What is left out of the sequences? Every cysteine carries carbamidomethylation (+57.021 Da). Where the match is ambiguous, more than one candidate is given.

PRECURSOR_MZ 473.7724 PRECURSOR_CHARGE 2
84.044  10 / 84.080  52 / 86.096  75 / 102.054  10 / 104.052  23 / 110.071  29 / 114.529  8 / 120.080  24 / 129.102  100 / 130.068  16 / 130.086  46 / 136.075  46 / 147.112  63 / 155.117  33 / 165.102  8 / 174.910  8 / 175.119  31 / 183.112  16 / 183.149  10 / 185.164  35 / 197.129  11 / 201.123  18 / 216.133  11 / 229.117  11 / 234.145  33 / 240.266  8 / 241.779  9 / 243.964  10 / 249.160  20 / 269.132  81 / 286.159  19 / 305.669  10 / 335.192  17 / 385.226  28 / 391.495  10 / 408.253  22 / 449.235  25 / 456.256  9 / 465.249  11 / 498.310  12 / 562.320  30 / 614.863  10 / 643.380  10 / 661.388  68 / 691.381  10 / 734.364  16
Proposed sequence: (+26)-MKVINTSK (prob. 0.85); none of these (prob. 0.15)
Calculated mass: 945.5317 Da
Precursor mass error: -1.6 ppm
Matched intensity: 61%
Cleavages seen: 6 of 7
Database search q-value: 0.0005
Measured neutral mass: 945.530 Da
Residues the ladder does not order: M1-K2
Matched peaks: 129.102 is y(1)-18, 269.132 is b(2)-17, 86.096 is imm. L/I, 661.388 is y(6), 147.112 is y(1), 84.080 is imm. K-17, 130.086 is y(1)-17, 234.145 is y(2), 562.320 is y(5), 385.226 is b(3), 449.235 is y(4), 104.052 is imm. M, 286.159 is b(2), 335.192 is y(3), 130.068 is a(1), 498.310 is b(4), 216.133 is y(2)-18, 643.380 is y(6)-18

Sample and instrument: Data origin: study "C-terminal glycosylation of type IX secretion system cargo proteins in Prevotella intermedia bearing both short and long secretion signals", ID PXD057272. Sample organism: Prevotella intermedia ATCC 25611 = DSM 20706. Experimental condition: strain: ATCC 25611; medium: brain-heart infusion and tryptic soy broth with hemin, vitamin K and cysteine; time: 24 h growth. Digestion: trypsin. The instrument was Orbitrap Fusion Lumos.